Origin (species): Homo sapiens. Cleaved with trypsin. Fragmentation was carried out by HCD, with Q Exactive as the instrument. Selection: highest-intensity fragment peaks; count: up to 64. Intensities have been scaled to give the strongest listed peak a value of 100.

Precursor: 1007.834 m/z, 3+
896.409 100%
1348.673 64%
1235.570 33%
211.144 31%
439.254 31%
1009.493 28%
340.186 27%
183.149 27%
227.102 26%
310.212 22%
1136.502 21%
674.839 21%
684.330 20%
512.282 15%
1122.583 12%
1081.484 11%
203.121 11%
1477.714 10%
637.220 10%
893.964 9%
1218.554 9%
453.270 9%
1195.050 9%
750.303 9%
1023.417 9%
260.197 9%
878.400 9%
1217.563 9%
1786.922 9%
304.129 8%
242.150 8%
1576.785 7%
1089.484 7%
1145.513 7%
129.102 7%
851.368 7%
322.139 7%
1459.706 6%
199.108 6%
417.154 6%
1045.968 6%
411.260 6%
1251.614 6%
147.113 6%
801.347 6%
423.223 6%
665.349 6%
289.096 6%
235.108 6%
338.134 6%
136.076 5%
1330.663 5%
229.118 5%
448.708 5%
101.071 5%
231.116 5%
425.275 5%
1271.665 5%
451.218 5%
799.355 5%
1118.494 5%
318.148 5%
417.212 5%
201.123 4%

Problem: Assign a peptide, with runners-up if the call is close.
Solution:
1) YASIC[Carbamidomethyl]QQN[Deamidated]GIVPIVEPEILPDGDHDLK (confidence 90%)

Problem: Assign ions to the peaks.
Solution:
m/z 101.071: Q immonium
m/z 129.102: y1-H2O
m/z 136.076: Y immonium
m/z 147.113: y1
m/z 183.149: internal PI-CO
m/z 199.108: internal EP-CO
m/z 201.123: internal SI
m/z 211.144: internal PI
m/z 227.102: internal EP
m/z 229.118: internal VE
m/z 235.108: b2
m/z 260.197: y2
m/z 289.096: internal C[Carbamidomethyl]Q
m/z 304.129: b3-H2O
m/z 310.212: internal IVP
m/z 322.139: b3
m/z 340.186: internal PEI
m/z 417.154: internal C[Carbamidomethyl]QQ
m/z 417.212: b4-H2O
m/z 439.254: internal PIVE
m/z 448.708: y8++
m/z 453.270: internal PEIL
m/z 512.282: y4
m/z 637.220: internal PDGDHD
m/z 665.349: internal PIVEPE
m/z 674.839: y12++
m/z 684.330: y6
m/z 799.355: y7
m/z 851.368: b7
m/z 878.400: y8-H2O
m/z 893.964: y16++
m/z 896.409: y8
m/z 1009.493: y9
m/z 1023.417: b9
m/z 1118.494: b10-H2O
m/z 1122.583: y10
m/z 1136.502: b10
m/z 1217.563: b11-H2O
m/z 1218.554: b11-NH3
m/z 1235.570: b11
m/z 1251.614: y11
m/z 1330.663: y12-H2O
m/z 1348.673: y12
m/z 1459.706: y13-H2O
m/z 1477.714: y13
m/z 1576.785: y14
m/z 1786.922: y16

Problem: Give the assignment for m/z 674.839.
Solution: What appears at m/z 674.839 is y12++, namely the last 12 residues (PEILPDGDHDLK), charge 2+.

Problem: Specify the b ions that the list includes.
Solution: b2, b3, b7, b9, b10 and b11.